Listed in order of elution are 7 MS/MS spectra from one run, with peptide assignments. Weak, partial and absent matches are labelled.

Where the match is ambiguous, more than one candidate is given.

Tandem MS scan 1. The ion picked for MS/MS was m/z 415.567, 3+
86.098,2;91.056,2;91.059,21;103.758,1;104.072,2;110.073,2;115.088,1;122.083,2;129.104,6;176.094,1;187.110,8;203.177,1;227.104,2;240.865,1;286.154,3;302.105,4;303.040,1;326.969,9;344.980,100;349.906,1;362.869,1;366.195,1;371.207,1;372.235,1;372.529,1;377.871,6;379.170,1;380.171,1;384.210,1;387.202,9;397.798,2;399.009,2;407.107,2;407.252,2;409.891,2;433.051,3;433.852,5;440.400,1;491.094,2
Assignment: no peptide assigned

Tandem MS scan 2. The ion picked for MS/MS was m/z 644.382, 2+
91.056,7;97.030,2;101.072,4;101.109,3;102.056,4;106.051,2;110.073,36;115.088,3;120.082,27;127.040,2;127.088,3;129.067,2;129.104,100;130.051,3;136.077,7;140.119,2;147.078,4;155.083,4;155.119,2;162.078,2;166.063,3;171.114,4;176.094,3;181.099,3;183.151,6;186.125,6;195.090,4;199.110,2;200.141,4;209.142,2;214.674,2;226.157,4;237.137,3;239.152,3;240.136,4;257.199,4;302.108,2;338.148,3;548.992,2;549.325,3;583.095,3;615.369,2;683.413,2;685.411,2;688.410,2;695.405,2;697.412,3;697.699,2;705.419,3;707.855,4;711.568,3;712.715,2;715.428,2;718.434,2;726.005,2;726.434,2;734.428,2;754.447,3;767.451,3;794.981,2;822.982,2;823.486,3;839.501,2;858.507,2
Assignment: no confident match

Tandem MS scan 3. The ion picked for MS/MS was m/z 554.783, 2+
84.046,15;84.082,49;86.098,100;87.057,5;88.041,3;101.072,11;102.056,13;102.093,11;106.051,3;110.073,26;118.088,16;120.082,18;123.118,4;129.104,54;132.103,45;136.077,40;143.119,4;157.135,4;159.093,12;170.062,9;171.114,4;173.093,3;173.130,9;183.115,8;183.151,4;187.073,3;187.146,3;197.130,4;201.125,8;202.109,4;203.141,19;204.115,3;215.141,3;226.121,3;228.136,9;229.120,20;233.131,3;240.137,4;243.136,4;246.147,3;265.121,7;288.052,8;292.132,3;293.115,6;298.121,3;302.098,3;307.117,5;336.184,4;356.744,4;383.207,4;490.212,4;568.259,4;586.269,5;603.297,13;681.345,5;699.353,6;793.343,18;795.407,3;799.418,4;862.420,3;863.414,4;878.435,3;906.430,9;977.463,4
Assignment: KEYQEDLAL
Confidence in the match: 50%
Other contenders: none found
Fragment annotation: 84.05 is immonium E-H2O, 84.08 is immonium K-NH3, 86.10 is immonium L/I, 88.04 is immonium D, 101.07 is immonium Q, 102.06 is immonium E, 132.10 is y1, 136.08 is immonium Y, 203.14 is y2, 240.14 is b2-H2O, 793.34 is b6, 878.44 is a7, 906.43 is b7, 977.46 is b8

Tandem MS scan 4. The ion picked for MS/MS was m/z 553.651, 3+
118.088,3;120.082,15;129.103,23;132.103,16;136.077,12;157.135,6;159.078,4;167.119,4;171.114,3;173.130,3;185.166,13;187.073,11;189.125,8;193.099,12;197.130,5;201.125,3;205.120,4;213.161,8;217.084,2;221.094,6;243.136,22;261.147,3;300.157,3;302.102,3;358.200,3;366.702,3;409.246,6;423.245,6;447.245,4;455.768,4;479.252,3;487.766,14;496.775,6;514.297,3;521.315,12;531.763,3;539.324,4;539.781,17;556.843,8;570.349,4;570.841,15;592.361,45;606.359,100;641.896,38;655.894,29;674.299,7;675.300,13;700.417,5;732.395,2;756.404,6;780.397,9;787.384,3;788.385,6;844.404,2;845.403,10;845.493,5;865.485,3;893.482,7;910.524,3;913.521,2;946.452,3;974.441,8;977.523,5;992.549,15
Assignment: none found

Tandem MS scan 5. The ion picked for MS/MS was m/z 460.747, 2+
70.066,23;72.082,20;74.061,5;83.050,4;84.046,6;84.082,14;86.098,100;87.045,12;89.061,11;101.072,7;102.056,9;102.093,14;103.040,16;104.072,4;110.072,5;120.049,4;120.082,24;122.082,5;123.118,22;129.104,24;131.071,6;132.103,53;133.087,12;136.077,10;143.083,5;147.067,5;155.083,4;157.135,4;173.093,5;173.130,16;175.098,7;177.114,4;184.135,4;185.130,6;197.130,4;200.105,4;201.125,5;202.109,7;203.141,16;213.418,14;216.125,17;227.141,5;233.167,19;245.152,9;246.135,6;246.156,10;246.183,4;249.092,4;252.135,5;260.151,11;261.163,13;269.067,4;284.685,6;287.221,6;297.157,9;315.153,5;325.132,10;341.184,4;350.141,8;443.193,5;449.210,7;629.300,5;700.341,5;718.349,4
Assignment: TTM[Oxidation]VPTAAL
Confidence in the match: 99%
Other contenders: none found
Theoretical neutral mass: 919.4685 Da | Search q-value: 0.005 | Source protein: GPI-anchor transamidase component GPAA1 (GPAA1, O43292) | Order taken from the database: T1-M3, P5-A7
Fragment annotation: 70.07 is immonium P, 72.08 is immonium V, 74.06 is a1, 86.10 is immonium L/I, 132.10 is y1, 185.13 is y2-H2O, 203.14 is y2, 341.18 is internal-PTAA, 350.14 is b3, 449.21 is b4, 629.30 is b6-H2O, 700.34 is b7-H2O, 718.35 is b7

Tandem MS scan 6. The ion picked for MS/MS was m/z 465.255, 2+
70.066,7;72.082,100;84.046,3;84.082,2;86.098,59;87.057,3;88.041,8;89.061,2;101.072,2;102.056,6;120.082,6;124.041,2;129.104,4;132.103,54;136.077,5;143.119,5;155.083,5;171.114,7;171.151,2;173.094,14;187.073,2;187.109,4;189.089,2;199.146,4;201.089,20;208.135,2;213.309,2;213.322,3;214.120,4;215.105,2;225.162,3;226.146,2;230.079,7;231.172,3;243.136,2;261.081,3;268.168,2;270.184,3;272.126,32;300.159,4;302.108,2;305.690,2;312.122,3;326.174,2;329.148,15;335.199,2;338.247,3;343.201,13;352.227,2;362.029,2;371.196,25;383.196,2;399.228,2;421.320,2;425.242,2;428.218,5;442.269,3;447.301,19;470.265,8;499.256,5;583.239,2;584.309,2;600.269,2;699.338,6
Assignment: AEAVVNDVL
Confidence in the match: 99%
Other contenders: none found
Theoretical neutral mass: 928.4866 Da | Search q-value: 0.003 | Source protein: GSK3B-interacting protein (GSKIP, Q9P0R6) | Order taken from the database: A1-E2
Fragment annotation: 72.08 is immonium V, 84.05 is immonium E-H2O, 86.10 is immonium L/I, 87.06 is immonium N, 88.04 is immonium D, 102.06 is immonium E, 132.10 is y1, 143.12 is internal-AV-CO, 171.11 is internal-AV, 171.15 is internal-VV-CO, 173.09 is a2, 187.11 is internal-DV-CO, 199.15 is internal-VV, 201.09 is b2, 214.12 is internal-VN, 215.11 is internal-DV, 230.08 is internal-ND, 231.17 is y2, 270.18 is internal-AVV, 272.13 is b3, 300.16 is internal-EAV, 329.15 is internal-VND, 343.20 is a4, 371.20 is b4, 399.23 is internal-EAVV, 428.22 is internal-VVND, 442.27 is a5, 470.27 is b5, 584.31 is b6, 699.34 is b7

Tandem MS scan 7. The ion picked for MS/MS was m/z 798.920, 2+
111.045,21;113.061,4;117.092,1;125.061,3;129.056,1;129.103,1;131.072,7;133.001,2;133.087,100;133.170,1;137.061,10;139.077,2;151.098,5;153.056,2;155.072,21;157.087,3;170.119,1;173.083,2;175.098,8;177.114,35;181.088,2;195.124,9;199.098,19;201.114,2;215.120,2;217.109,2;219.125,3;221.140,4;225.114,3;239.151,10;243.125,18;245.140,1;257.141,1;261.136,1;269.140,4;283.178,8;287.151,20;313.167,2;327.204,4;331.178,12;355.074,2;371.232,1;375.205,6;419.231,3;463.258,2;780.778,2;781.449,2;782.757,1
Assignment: no confident match

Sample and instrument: Sample origin: Homo sapiens. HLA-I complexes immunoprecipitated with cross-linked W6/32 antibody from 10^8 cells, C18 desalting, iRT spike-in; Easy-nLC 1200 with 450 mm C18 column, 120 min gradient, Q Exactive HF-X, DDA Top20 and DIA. Experimental condition: strain: HAP1; material: cultured cells; extract: HLA class I immunopeptides (W6/32 immunoprecipitation). Data were acquired on peptides that had not been treated with a protease. The peptide ions were fragmented by HCD.